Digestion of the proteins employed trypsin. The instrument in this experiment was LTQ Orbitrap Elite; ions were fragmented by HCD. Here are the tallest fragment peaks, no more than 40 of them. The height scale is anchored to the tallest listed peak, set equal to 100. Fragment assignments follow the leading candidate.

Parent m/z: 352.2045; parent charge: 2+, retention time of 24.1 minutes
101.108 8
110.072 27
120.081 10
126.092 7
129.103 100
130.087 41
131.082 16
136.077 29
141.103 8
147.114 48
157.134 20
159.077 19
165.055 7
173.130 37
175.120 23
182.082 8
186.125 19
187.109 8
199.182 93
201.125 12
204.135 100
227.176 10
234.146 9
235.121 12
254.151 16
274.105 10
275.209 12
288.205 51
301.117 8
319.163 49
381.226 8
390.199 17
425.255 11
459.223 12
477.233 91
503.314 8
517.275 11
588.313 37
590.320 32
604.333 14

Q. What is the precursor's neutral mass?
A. In daltons, 702.394, from (m/z − 1.00728) × 2.

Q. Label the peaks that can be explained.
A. 101.108 [Imm-K], 129.103 [y1-H2O+], 130.087 [y1-NH3+], 131.082 [internal SA-CO], 147.114 [y1+], 159.077 [internal SA], 173.130 [internal IS-CO], 186.125 [y2-H2O+], 187.109 [y2-NH3+], 199.182 [a2+], 201.125 [internal IS], 204.135 [y2+], 227.176 [b2+], 274.105 [internal SAD], 319.163 [y3+], 390.199 [y4+], 459.223 [y5-H2O+], 477.233 [y5+], 590.320 [y6+]

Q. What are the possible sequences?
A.
- LISADGK - 99%